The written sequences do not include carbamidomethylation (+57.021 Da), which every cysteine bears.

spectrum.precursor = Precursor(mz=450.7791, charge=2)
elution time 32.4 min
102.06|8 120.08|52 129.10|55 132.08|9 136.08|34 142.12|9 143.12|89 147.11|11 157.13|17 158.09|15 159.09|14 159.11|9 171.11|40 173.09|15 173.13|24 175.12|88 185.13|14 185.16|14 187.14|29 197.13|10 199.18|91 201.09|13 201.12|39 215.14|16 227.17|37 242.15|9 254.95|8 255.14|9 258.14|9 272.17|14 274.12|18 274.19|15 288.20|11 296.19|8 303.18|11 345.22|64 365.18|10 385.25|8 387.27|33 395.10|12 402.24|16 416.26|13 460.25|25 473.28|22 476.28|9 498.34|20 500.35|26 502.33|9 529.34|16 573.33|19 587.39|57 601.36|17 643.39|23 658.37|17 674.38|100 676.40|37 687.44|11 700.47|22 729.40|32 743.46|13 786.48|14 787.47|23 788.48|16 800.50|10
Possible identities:
1) LLTIN(+0.98)GIR, probability 95%
PTMs: deamidation on N5
Formula: C40H73N11O12
Monoisotopic mass: 899.5440 Da
Share of listed intensity explained: 30%
Measured neutral mass: 899.544 Da
Stretches of unproven order: none
Peaks accounted for: 674.38: y(6); 199.18: a(2); 175.12: y(1); 345.22: y(3); 227.17: b(2); 460.25: y(4); 787.47: y(7); 573.33: y(5); 158.09: y(1)-NH3; 288.20: y(2)

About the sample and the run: Sample conditions: organism: Homo sapiens; material: ancient dental calculus; protein fraction: insoluble (GuHCl). Digestion enzyme: trypsin.